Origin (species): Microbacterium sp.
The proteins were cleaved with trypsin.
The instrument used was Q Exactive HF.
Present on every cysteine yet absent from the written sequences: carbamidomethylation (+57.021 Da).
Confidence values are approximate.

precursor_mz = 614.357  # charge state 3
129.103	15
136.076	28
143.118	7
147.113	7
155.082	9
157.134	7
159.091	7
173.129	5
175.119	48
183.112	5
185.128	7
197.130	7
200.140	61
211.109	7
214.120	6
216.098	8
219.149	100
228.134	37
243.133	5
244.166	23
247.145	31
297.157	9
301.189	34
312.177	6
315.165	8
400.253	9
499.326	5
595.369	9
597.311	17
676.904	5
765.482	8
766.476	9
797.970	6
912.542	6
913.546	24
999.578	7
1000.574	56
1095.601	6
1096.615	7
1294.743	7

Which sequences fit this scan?
FVLEVRPVSN[+0.9840]TVVVGPK (probable, 85%); alternatively other (unlikely, 15%)

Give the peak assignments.
m/z 129.103: y1-H2O
m/z 147.113: y1
m/z 155.082: int GP
m/z 197.130: int PV
m/z 219.149: a2
m/z 243.133: int LE
m/z 244.166: y2
m/z 247.145: b2
m/z 301.189: y3
m/z 400.253: y4
m/z 499.326: y5
m/z 676.904: y13++
m/z 797.970: y15++
m/z 1000.574: y10

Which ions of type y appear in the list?
y1, y2, y3, y4, y5, y10, y13 and y15.

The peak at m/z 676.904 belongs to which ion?
It is y13++ at m/z 676.904: the last 13 residues (VRPVSNTVVVGPK), charge 2+.

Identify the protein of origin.
tRNA-specific 2-thiouridylase MnmA (mnmA, A0A2T7VPQ5, Microbacterium testaceum), residues 258 to 274 (other genes whose proteins hold it: 1).